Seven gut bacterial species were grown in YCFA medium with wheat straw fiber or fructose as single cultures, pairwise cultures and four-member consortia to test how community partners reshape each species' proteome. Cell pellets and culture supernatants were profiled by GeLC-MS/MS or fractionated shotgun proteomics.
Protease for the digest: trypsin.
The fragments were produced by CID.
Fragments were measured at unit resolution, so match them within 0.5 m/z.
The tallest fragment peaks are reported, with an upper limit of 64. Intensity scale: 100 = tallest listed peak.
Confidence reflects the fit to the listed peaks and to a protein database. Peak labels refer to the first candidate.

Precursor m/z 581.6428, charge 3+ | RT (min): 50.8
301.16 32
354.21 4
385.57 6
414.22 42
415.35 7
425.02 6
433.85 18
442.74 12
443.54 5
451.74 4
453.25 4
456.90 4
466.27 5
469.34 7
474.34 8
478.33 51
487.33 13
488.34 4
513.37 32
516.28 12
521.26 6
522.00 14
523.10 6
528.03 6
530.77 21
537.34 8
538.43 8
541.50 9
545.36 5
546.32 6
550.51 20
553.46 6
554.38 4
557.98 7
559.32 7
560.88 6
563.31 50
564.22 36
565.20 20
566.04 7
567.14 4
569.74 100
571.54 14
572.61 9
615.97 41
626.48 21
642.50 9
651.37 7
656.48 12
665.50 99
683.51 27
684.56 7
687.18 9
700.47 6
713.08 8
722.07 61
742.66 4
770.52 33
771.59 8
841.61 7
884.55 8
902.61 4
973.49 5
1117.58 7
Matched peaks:
301.16 → y3 +PGK
414.22 → y4 +L
513.37 → y5 +V
626.48 → y6 +I
683.51 → y7 +G
841.61 → y9 +AS
651.37 → y13++
687.18 → y14++ +A
700.47 → b6
451.74 → b8++ +TT
973.49 → b9 +A
487.33 → b9++
530.77 → b10++ +S
1117.58 → b11 +G
559.32 → b11++
615.97 → b12++ +I
722.07 → b14++ +VL
642.50 → y13-H2O++
354.21 → b3-NH3
442.74 → b8-H2O++
478.33 → b9-H2O++
550.51 → b11-H2O++
656.48 → b13-H2O++
665.50 → b13++ or y7-H2O
770.52 → y8 or b15++
415.35 → y4 isotope
684.56 → y7 isotope
Likeliest peptide: QLEAEETTASGIVLPGK [0.99]
Mods: none
Elemental formula: C75H127N19O28
Calculated mass: 1741.9098 Da
Share of listed intensity explained: 57%
Cleavages seen: 10 of 16
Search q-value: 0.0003
Protein match: Co-chaperonin GroES (groES, A0A1M5YVV0)
Protein's organism: Butyrivibrio fibrisolvens
Precursor neutral mass: 1741.907 Da
Order taken from the database: Q1-E3, P15-K17